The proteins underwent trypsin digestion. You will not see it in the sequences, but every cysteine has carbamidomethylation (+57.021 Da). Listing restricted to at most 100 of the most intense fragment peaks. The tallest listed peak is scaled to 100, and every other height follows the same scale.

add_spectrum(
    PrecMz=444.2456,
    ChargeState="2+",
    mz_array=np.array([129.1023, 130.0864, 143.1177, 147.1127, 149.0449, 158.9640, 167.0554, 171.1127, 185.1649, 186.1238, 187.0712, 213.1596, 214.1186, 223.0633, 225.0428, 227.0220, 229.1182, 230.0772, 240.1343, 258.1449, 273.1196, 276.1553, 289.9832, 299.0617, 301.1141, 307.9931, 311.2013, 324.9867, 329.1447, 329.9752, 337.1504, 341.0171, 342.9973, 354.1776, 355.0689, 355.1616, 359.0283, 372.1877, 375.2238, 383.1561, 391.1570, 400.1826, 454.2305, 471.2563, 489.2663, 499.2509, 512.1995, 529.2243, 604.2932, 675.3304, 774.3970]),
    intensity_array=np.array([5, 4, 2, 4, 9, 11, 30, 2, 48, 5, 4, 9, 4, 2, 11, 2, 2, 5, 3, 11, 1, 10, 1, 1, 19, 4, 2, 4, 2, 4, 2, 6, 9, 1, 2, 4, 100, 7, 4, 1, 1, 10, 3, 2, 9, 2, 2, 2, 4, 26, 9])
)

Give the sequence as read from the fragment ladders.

The precursor ion (m/z 444.2456, charge 2+) has a neutral mass of 886.477 Da.

y series, read from the C-terminus, beginning at water plus a proton (19.018):
y1 147.1127: +128.0949 = K
y2 276.1553: +129.0426 = E
y3 375.2238: +99.0685 = V
y4 489.2663: +114.0425 = N
y5 604.2932: +115.0269 = D
y6 675.3304: +71.0372 = A
y7 774.3970: +99.0666 = V
Intact peptide (MH+) less the final y ion: 113.09 = L/I

matched_peptide = IVADNVEK; calculated_mass = 886.476 Da. Telling L from I takes more than these masses.

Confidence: near certain
Ion assignments: y1 147.11, y2 276.16, y3 375.22, y4 489.27, y5 604.29, y6 675.33, y7 774.40, b2 213.16, y1-H2O 129.10, y1-NH3 130.09, y2-H2O 258.14, y4-H2O 471.26, a2 185.16, int(ADN) 301.11, int(DNV) 329.14, int(VADN) 400.18